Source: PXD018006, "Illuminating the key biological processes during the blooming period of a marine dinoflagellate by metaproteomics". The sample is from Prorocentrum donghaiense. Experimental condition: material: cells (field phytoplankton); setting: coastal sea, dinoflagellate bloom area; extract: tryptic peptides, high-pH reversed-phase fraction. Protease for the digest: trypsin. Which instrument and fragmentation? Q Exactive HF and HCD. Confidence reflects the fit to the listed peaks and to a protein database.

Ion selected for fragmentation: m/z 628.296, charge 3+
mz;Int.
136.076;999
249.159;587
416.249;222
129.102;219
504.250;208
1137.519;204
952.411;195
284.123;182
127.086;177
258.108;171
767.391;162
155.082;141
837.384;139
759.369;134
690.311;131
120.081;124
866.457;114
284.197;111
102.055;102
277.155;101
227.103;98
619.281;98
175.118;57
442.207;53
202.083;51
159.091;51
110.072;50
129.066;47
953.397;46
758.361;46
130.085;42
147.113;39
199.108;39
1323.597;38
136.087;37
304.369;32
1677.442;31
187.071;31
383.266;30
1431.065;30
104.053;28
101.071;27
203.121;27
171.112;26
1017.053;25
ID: LYGPEWGKDFADNQSR (confident)
Modified residues: none
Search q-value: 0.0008
Measured neutral mass: 1881.866 Da
Residues the ladder does not order: L1-Y2, G3-E5, G7-K8, N13-S15
Fragment annotation: imm(Q) (101.071), imm(E) (102.055), imm(F) (120.081), int. GP-CO (127.086), imm(Y) (136.076), int. GP (155.082), imm(W) (159.091), y1 (175.118), int. AD (187.071), int. PE-CO (199.108), int. PE (227.103), a2 (249.159), b2 (277.155), int. GPE (284.123), y4 (504.250), y5 (619.281), y6 (690.311), y7 (837.384), y8 (952.411), y10 (1137.519), y11 (1323.597)